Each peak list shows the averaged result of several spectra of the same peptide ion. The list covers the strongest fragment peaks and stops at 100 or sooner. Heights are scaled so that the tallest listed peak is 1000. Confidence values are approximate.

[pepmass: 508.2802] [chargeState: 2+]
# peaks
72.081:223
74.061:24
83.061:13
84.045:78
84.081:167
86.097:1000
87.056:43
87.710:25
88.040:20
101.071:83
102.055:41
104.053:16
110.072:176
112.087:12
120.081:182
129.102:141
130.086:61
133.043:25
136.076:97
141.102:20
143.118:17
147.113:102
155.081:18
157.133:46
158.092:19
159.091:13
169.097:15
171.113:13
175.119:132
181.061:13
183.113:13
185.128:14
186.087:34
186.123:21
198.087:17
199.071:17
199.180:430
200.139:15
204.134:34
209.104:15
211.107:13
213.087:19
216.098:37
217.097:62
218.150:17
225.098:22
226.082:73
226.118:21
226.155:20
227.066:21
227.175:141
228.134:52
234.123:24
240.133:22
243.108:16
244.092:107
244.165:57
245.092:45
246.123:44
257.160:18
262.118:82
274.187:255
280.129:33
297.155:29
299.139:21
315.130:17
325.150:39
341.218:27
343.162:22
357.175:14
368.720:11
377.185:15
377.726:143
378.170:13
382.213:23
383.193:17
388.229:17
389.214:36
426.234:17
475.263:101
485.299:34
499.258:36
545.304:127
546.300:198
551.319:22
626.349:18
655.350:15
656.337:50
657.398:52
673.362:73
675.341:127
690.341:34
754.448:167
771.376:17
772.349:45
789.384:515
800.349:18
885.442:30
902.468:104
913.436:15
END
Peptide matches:
1) ILNEASNVR (prob. 99%)
Modified residues: none
Elemental formula: C42H74N14O15
Theoretical neutral mass: 1014.5458 Da
Cleavages seen: 8 of 8
Organism: Escherichia coli
Annotation: L/I immonium 86.097 | y7 789.384 | a2 199.180 | y2 274.187 | V immonium 72.081 | y5 546.300 | b2 227.175 | y1 175.119 | y6 675.341 | NE internal 244.092 | y8 902.468 | y4 475.263 | E-H2O immonium 84.045 | NE-H2O internal 226.082 | LN internal 228.134 | N immonium 87.056 | E immonium 102.055 | NE-CO internal 216.098 | y8-NH3 885.442 | b3 341.218 | y1-NH3 158.092 | y2-NH3 257.160 | NEA internal 315.130 | y3 388.229 | y7-H2O 771.376 | LN-CO internal 200.139 | LNE internal 357.175 | R-NH3 immonium 112.087

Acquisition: Origin (species): Escherichia coli. Ions fragmented via HCD.